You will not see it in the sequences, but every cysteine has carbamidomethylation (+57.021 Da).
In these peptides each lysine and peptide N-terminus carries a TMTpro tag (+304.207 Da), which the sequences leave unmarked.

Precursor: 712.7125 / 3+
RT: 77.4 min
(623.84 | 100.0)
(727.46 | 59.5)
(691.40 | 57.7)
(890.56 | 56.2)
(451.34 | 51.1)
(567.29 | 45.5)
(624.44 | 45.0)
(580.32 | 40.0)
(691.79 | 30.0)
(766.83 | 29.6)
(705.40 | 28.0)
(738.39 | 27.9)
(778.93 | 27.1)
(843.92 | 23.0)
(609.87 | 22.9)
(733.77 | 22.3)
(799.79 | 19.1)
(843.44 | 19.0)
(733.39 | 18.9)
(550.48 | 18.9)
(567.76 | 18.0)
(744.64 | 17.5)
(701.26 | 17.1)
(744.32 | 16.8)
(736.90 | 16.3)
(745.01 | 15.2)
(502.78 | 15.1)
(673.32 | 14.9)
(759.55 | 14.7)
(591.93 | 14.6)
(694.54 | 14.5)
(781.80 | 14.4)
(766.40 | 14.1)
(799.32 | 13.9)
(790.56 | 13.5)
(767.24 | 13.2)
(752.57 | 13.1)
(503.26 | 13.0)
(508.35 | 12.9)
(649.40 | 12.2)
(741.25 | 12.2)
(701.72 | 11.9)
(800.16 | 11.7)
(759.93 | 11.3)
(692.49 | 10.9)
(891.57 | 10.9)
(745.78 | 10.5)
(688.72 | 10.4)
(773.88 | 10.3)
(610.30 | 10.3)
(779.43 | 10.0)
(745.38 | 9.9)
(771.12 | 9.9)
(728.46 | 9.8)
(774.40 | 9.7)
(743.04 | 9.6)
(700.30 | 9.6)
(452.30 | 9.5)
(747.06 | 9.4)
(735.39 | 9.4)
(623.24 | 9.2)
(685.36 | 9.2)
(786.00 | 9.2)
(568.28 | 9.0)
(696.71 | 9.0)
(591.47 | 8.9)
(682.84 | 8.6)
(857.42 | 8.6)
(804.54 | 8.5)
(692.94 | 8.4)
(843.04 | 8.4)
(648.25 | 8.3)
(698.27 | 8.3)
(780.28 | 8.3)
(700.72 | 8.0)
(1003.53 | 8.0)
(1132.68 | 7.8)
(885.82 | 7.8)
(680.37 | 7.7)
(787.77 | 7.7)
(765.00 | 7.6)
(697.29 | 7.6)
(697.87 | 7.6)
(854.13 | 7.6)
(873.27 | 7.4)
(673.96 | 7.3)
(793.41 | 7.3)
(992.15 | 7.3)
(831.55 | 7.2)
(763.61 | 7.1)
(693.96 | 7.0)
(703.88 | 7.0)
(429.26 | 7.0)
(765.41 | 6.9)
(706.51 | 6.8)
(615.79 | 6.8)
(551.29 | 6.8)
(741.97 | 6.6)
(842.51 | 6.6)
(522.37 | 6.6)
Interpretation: AACHLM(ox)ELYFEK
Posterior probability: 99%
Next best: -
Modifications: oxidation on M6
Elemental formula: C84[13C]14H152N18[15N]4O26S2
Calculated monoisotopic mass: 2135.1041 Da
Precursor mass error: +5.4 ppm
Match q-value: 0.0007
Peptide ends: one end was not made by the enzyme
Peaks accounted for: y1 451.34, y1 iso1 452.30, b7++ or y6++ 567.29, y2 580.32, b8++ 623.84, b9++ 705.40, y3 727.46, y3 iso1 728.46, b4 744.32, y9++ 765.41, b10++ 778.93, b11++ 843.44, b5 857.42, y4 890.56, y4 iso1 891.57, y5 1003.53, y6 1132.68

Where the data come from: Sample: Macaca mulatta. Recorded for this sample: run type: fraction series; material: seminal fluid; mixed conditions: pre-THC, moderate THC, heavy THC and post-discontinuation samples plus pooled reference. Proteins were subjected to digestion with trypsin. Spectrometer: Orbitrap Fusion. MS2 resolution: low (0.5 m/z tolerance).